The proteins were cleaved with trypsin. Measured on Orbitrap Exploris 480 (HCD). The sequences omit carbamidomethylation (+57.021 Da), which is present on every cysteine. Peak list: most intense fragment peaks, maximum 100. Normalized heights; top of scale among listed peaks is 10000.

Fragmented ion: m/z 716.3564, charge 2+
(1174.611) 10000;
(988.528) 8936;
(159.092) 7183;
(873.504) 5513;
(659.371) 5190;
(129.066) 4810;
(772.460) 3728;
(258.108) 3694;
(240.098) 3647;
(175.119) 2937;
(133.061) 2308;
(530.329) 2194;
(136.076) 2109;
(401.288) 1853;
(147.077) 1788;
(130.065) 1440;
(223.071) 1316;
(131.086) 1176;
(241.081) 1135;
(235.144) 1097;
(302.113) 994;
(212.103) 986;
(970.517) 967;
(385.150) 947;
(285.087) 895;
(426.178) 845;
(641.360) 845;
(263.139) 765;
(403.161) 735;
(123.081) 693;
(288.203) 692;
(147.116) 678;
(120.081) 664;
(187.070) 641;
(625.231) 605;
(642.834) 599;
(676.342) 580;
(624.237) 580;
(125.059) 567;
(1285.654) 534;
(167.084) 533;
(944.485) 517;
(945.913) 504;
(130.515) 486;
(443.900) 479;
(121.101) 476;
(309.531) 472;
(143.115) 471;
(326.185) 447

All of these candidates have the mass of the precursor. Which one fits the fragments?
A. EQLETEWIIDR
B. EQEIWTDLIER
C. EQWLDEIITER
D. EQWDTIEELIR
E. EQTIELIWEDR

D.

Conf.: very high, 99%
Fragment assignments:
| m/z | ion |
|---|---|
| 175.119 | y1+ |
| 288.203 | y2+ |
| 401.288 | y3+ |
| 530.329 | y4+ |
| 659.371 | y5+ |
| 772.460 | y6+ |
| 873.504 | y7+ |
| 988.528 | y8+ |
| 1174.611 | y9+ |
| 258.108 | b2+ |
| 641.360 | y5-H2O+ |
| 970.517 | y8-H2O+ |
| 642.834 | y10-H2O++ |
| 240.098 | b2-H2O+ |
| 241.081 | b2-NH3+ |
| 426.178 | b3-H2O+ |
| 302.113 | int(WD) |
| 385.150 | int(WDT-H2O) |
| 403.161 | int(WDT) |
| 159.092 | imm W |